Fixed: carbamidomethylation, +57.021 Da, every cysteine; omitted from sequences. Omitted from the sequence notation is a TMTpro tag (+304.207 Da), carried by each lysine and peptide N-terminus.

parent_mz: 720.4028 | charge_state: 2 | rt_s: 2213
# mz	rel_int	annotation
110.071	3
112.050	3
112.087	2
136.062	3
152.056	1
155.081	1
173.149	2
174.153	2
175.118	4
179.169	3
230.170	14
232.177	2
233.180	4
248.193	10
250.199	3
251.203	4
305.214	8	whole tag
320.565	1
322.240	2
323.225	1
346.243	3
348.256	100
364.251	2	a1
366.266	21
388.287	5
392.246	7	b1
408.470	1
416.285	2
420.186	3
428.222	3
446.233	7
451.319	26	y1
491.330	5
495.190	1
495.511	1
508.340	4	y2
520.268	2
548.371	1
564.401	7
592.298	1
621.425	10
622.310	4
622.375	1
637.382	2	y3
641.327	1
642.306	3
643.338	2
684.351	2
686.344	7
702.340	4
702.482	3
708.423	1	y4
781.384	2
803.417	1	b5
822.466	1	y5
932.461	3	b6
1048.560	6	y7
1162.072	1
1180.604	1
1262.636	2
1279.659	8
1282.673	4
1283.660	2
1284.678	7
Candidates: {"SPENAEGK": 0.99}
Modifications: only the fixed ones; Formula: C49[13C]14H104N12[15N]4O21; Precursor mass error: -0.2 ppm; Share of listed intensity explained: 18%; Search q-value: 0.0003; From protein: High mobility group nucleosome-binding domain-containing protein 3 (Hmgn3, Q66H40); Precursor neutral mass: 1438.791 Da

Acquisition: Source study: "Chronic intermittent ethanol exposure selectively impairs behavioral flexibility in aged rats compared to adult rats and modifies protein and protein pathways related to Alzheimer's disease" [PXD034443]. Organism: Rattus norvegicus. The sample: material: hippocampus; time: aged (70 weeks old at start); extract: phosphopeptide enrichment; tmt mix: ethanol gavage and water gavage rats; fraction: 5. The enzyme used for digestion was trypsin. The instrument in this experiment was Q Exactive HF.